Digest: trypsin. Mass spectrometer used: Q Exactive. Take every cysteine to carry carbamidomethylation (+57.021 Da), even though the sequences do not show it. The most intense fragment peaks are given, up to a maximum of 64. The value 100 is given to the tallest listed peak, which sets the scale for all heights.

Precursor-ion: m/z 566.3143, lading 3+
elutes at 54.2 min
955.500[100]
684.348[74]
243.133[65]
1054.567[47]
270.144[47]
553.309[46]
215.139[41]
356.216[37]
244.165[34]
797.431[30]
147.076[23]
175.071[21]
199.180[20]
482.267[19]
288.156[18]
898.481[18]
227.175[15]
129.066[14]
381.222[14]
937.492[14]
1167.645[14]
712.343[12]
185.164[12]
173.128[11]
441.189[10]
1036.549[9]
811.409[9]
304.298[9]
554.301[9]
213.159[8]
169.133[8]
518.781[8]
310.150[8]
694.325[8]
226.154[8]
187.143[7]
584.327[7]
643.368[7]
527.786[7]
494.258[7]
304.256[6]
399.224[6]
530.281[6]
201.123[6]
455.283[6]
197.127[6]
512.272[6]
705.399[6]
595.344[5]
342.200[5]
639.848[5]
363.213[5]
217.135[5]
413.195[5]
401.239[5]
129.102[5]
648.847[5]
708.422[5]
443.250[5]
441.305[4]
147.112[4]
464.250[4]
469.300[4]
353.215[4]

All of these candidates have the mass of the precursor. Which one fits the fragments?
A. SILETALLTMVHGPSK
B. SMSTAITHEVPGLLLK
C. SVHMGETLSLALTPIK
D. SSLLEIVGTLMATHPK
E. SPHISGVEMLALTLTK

SSLLEIVGTLMATHPK, choice D.

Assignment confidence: 0.99
What each peak is: y1-H2O = 129.10; a2 = 147.08; y1 = 147.11; SL-CO internal = 173.13; b2 = 175.07; IV-CO internal = 185.16; TL-CO internal = 187.14; TL-H2O internal = 197.13; LL-CO internal = 199.18; SL internal = 201.12; IV internal = 213.16; TL internal = 215.14; y2-H2O = 226.15; LL internal = 227.18; LE internal = 243.13; y2 = 244.17; b3-H2O = 270.14; b3 = 288.16; ATH internal = 310.15; EIV internal = 342.20; LLE internal = 356.22; y3-H2O = 363.21; y3 = 381.22; y7^2+ = 399.22; b4 = 401.24; MATH internal = 441.19; SLLE internal = 443.25; LEIV internal = 455.28; LLEI internal = 469.30; y4 = 482.27; b5-H2O = 512.27; y10-H2O^2+ = 518.78; y10^2+ = 527.79; b5 = 530.28; y5 = 553.31; y11^2+ = 584.33; y12-H2O^2+ = 639.85; b6 = 643.37; y12^2+ = 648.85; y6 = 684.35; y13^2+ = 705.40; y7 = 797.43; y8 = 898.48; y9-H2O = 937.49; y9 = 955.50; y10-H2O = 1036.55; y10 = 1054.57; y11 = 1167.65